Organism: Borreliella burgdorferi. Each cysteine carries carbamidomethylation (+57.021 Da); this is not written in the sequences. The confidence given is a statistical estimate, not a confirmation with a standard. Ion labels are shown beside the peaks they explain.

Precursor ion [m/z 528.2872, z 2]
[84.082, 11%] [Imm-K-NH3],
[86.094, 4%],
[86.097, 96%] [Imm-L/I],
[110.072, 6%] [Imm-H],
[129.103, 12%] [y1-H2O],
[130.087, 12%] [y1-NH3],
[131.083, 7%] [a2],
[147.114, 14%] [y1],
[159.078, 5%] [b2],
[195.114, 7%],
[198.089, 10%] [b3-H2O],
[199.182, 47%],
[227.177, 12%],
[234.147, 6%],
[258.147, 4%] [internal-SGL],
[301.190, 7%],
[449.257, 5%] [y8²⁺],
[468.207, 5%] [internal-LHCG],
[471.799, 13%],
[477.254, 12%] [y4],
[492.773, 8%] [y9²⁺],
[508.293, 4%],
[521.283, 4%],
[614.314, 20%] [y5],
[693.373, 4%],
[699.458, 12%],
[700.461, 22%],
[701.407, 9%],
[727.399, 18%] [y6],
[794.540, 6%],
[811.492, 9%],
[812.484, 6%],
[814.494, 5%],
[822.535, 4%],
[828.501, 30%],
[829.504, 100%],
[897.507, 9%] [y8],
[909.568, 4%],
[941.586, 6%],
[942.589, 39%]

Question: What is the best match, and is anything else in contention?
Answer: ASGLLHCGIK, 0.99

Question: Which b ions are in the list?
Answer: b2.